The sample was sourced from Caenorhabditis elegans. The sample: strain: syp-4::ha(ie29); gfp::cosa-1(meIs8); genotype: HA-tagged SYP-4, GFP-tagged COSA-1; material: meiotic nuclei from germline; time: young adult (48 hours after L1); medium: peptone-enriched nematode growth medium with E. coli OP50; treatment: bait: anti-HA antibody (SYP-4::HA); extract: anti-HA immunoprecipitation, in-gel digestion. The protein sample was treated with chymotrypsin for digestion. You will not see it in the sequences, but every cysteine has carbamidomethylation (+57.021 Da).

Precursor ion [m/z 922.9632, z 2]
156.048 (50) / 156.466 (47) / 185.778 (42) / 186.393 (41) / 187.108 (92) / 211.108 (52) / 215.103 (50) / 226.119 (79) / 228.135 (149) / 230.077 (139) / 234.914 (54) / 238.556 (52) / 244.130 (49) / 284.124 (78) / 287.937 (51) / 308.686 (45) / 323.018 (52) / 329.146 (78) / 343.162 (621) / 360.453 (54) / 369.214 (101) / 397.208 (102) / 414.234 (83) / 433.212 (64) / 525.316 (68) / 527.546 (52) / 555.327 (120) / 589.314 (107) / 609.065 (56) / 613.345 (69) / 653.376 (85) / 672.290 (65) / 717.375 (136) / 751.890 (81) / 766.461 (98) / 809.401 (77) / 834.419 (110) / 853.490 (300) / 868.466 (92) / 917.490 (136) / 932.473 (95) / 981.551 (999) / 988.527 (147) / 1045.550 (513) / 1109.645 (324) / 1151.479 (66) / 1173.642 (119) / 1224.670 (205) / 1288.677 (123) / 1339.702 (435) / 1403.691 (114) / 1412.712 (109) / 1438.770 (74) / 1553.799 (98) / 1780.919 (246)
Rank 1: INDVDDKGASIQRPGM(+15.99)L, probability 0.98
Molecular formula: C76H129N23O28S
Monoisotopic mass: 1843.9098 Da
Precursor mass error: +1.1 ppm
Matched intensity: 73%
Bond coverage: 11 of 16
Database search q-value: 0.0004
Source protein: Cytochrome c domain-containing protein (cyc-1, Q18853)
Residues: 107-123
Precursor neutral mass: 1843.912 Da
Order not fixed by the main ion series: I1-N2, S10-I11, P14-L17
Peak identities:
981.551,y10-CH4SO
343.162,b3
1045.550,y10
1339.702,y13-CH4SO
1109.645,y11-CH4SO
853.490,y8-CH4SO
1224.670,y12-CH4SO
228.135,b2
988.527,y9
717.375,y6
917.490,y8
1288.677,y12
1173.642,y11
1403.691,y13
1412.712,b13
589.314,y5
369.214,y4-CH4SO
766.461,y7-CH4SO
1553.799,y15-CH4SO
653.376,y6-CH4SO
751.890,y14++
329.146,NDV internal
809.401,y15++
1438.770,y14-CH4SO
525.316,y5-CH4SO
672.290,b6
433.212,y4
211.108,b2-NH3